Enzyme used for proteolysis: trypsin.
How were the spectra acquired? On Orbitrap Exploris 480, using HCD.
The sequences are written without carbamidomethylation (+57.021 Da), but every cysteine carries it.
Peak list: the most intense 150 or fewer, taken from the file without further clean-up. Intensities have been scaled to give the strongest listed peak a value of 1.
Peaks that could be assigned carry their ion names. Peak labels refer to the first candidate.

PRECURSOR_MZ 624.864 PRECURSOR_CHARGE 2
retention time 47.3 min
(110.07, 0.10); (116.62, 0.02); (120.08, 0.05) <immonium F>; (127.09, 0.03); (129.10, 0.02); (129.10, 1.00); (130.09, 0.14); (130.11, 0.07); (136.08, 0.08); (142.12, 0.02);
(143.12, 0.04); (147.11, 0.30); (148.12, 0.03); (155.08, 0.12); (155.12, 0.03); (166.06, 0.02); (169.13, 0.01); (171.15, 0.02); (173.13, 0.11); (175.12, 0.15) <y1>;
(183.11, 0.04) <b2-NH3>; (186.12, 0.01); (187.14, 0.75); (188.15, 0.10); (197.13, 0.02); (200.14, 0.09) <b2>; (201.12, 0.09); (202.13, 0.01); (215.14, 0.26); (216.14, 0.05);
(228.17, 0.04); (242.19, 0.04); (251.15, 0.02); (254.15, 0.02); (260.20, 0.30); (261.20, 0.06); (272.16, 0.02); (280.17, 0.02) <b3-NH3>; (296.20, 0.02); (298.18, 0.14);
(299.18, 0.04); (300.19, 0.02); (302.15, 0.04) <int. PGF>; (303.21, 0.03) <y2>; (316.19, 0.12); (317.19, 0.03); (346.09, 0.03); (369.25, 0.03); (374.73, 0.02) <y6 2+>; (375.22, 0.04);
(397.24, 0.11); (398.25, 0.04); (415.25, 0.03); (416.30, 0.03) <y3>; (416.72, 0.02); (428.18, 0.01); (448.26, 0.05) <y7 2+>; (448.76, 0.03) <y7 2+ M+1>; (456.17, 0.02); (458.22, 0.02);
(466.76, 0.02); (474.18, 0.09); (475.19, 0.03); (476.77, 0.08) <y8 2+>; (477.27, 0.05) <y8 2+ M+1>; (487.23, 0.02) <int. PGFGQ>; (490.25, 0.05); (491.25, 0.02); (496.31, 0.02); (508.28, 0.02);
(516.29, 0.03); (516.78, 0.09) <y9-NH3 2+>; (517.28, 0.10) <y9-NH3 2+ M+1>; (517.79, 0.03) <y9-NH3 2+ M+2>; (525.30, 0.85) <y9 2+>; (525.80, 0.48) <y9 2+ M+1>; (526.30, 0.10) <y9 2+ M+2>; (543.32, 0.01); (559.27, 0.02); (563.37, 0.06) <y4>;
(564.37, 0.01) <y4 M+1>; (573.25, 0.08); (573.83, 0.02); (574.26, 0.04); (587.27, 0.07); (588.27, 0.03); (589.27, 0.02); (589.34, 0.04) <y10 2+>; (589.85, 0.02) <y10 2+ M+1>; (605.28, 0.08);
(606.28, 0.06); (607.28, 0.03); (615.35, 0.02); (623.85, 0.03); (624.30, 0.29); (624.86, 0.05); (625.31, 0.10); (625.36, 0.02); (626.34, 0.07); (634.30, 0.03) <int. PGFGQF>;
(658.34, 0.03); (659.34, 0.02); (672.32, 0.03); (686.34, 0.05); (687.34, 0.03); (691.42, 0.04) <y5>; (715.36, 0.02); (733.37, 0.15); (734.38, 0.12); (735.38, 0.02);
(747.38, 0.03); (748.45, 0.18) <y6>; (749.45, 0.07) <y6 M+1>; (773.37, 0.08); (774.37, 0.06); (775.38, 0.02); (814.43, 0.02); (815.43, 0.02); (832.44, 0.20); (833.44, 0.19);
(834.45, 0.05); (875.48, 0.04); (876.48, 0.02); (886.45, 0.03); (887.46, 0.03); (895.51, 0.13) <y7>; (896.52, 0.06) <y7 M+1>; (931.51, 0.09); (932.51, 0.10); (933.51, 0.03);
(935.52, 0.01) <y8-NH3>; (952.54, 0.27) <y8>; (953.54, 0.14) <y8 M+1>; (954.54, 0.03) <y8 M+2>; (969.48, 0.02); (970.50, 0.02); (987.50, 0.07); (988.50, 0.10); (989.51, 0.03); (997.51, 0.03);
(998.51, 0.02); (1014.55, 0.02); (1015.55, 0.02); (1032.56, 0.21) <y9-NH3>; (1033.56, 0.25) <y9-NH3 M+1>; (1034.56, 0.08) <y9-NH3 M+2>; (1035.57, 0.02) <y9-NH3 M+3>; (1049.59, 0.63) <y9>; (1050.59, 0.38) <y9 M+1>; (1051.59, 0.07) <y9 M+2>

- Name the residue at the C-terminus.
  R (arginine).

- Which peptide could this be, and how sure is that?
  AKPGFGQFIKR (99%)